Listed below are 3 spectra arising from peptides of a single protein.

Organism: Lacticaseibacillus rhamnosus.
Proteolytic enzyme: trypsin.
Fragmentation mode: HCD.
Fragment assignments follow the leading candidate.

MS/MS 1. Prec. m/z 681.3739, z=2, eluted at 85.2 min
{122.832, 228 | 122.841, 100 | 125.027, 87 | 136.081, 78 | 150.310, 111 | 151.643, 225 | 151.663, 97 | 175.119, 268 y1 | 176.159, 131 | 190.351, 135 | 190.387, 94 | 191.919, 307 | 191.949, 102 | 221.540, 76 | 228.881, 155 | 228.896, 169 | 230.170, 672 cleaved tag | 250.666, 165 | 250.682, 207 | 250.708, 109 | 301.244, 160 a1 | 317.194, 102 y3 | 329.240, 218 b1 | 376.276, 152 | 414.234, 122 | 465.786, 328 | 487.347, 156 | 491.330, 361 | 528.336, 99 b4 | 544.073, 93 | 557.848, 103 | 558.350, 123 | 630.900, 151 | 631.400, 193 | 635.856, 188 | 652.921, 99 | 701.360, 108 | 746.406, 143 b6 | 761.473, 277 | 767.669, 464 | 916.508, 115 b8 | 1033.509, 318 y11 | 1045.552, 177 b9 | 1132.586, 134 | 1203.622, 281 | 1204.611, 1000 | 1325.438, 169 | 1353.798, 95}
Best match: (+229.16)-VGAAMSVAEAAR
Match confidence: confident, 99%

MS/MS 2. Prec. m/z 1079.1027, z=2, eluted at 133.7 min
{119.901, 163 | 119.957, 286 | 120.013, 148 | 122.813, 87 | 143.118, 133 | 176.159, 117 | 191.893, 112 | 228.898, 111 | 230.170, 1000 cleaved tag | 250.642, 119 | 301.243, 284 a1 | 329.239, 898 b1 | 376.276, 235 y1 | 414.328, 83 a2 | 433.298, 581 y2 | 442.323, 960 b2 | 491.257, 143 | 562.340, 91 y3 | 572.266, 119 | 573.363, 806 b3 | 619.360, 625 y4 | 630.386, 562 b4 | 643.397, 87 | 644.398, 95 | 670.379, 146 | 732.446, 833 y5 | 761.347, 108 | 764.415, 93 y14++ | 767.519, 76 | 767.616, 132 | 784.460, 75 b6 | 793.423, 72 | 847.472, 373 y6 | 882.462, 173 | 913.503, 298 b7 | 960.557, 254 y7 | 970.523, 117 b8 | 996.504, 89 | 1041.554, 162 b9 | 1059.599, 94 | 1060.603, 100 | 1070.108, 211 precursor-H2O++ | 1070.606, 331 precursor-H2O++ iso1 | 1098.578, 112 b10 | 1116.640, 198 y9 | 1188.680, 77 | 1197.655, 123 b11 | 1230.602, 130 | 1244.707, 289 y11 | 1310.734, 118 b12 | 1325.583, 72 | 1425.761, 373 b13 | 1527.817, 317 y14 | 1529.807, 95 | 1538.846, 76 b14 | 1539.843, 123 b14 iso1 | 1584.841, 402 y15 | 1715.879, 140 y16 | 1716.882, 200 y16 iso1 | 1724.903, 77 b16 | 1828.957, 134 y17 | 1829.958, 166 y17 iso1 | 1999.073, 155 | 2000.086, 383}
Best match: (+229.16)-VLMGPGEGAGVIDIGEGK(+229.16)
Match confidence: confident, 99%

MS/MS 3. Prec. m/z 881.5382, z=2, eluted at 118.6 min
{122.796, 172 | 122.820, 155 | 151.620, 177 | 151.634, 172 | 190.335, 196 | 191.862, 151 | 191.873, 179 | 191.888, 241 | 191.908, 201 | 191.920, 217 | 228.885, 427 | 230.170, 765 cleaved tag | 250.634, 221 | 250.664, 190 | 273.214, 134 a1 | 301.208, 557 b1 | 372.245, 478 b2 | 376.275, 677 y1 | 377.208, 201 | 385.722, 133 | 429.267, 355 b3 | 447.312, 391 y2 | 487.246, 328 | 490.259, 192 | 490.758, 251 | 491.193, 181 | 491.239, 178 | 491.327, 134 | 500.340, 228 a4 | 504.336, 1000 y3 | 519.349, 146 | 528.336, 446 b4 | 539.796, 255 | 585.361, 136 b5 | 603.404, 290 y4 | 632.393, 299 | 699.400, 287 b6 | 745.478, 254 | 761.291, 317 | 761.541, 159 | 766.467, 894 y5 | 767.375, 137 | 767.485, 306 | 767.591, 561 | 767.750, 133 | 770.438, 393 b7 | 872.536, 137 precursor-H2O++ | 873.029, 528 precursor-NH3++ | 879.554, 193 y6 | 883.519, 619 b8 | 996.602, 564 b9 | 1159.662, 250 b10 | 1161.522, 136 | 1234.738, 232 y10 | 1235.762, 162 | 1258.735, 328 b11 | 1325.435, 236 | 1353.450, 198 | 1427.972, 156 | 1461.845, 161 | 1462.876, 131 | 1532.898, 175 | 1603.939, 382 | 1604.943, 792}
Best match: (+229.16)-AAGVGNALIYVGAK(+229.16)
Match confidence: confident, 99%

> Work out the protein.
Phosphoribosylformylglycinamidine synthase subunit PurL (purL, A0A6N2Y8U3).

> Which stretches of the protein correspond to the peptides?
VLMGPGEGAGVIDIGEGK (75-92), AAGVGNALIYVGAK (205-218), VGAAMSVAEAAR (476-487).

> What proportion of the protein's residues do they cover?
Residue count: 44 covered of 740 total (6%).